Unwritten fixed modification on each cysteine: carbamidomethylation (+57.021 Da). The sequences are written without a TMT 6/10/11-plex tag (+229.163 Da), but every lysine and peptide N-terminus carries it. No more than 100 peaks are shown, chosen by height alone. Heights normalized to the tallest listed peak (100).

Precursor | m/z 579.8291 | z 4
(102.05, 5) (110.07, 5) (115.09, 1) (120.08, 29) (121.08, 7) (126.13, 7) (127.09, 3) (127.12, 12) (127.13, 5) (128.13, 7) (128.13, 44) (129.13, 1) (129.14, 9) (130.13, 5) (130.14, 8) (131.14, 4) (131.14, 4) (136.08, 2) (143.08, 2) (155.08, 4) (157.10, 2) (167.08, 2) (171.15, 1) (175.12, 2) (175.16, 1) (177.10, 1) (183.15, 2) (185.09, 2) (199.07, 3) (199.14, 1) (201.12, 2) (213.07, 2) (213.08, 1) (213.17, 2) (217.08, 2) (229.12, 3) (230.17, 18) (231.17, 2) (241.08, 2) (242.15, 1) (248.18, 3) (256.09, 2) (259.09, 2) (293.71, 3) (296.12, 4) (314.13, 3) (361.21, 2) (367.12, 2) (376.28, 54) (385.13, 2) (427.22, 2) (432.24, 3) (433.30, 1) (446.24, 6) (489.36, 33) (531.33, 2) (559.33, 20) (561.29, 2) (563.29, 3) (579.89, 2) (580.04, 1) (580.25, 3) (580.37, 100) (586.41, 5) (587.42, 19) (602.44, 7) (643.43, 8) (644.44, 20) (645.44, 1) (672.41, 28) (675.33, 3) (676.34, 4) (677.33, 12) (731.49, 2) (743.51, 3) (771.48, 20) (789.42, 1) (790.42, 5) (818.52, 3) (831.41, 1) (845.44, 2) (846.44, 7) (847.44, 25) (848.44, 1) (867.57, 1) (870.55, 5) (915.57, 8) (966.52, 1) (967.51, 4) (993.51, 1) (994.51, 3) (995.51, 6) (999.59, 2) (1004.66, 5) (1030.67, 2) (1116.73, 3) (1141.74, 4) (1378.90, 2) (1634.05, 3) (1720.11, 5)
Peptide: SELIVVEEGSEPSELIK (0.99)
Modified residues: only the fixed ones
Formula: C97[13C]8H176N20[15N]2O35
Error: -0.2 ppm
Intensity explained: 47%
Backbone bonds with an ion: 12 of 16
Taxon: Homo sapiens
Neutral mass: 2315.287 Da
Stretches of unproven order: S1-E2, E8-E11
Assignments: imm. E at 102.05 | reporter at 126.13 | reporter at 127.12 | reporter at 127.13 | reporter at 128.13 | reporter at 128.13 | reporter at 129.13 | reporter at 129.14 | reporter at 130.13 | reporter at 130.14 | reporter at 131.14 | reporter at 131.14 | tag ion at 230.17 | tag ion isotope at 231.17 | internal SEP-H2O at 296.12 | internal SEP at 314.13 | y1 at 376.28 | internal PSEL at 427.22 | b2 at 446.24 | y2 at 489.36 | a3 at 531.33 | b3 at 559.33 | y3 at 602.44 | b4 at 672.41 | y4 at 731.49 | b5 at 771.48 | y5 at 818.52 | b6 at 870.55 | y6 at 915.57 | b7 at 999.59

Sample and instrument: The sample originates from Homo sapiens. Biopsies lysed in 8 M urea, homogenized, reduced/alkylated, trypsin digested, TMT-11plex labelled and pooled; offline reverse-phase fractionation (discovery cohort); TiO2 phosphopeptide enrichment; Easy nLC 1200 nanoflow LC on Q Exactive HF-X, HCD; MaxQuant search. Sample conditions: material: esophageal biopsy; multiplexed: Barrett's esophagus, paired adjacent normal and non-Barrett's control biopsies. The protease here was trypsin. Run on Q Exactive HF-X. The peak lists were processed by MaxQuant, which moves fragments of known charge to their 1+ m/z.